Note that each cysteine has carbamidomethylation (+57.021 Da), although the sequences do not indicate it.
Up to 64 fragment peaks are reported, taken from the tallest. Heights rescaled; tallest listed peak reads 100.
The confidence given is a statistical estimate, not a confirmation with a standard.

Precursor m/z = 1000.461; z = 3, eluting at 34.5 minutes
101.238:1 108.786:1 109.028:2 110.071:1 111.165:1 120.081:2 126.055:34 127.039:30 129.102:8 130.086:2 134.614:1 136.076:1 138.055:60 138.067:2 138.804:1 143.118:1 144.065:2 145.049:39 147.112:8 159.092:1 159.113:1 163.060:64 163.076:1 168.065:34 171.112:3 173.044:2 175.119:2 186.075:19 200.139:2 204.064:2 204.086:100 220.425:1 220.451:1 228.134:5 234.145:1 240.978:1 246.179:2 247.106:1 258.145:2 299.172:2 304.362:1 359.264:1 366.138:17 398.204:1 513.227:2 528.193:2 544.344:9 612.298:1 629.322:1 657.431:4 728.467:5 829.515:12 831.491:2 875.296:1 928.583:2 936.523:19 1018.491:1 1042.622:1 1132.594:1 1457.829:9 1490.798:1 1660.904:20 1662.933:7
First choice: VASGSN(+1540.53)ITALGQLVK isolated at M+1, 0.90
Molecular formula: C121H208N20O66 | Calculated monoisotopic mass: 2997.3535 Da | Bonds covered: 9 of 14 | From protein: Brix domain-containing protein (PCOR1329_LOCUS19293, A0ABN9RF41) | Protein positions: 194-208 | Observed mass: 2998.361 Da (M+1 peak) | Residues whose order the peaks leave open: V1-A2, G4-I7, G11-Q12
Peaks accounted for: 129.102 y1-H2O, 130.086 y1-NH3, 138.055 HexNAc fragment, 143.118 a2, 144.065 HexNAc fragment, 147.112 y1, 168.065 HexNAc-2H2O, 171.112 b2, 186.075 HexNAc-H2O, 200.139 NI-CO internal, 204.086 HexNAc, 228.134 NI internal, 246.179 y2, 258.145 b3, 299.172 LGQ internal, 359.264 y3, 366.138 HexHexNAc, 528.193 Hex2HexNAc, 544.344 y5, 612.298 b7-NH3, 629.322 b7, 657.431 y6, 728.467 y7, 829.515 y8, 1457.829 Y0, 1660.904 Y1

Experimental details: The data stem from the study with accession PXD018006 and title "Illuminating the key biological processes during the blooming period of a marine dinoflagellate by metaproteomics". The sample was obtained from Prorocentrum donghaiense. Experimental condition: material: cells (field phytoplankton); setting: coastal sea, dinoflagellate bloom area; extract: tryptic peptides, high-pH reversed-phase fraction. Protein cleavage by trypsin. The peptide ions were fragmented by HCD; the mass spectrometer was Q Exactive HF.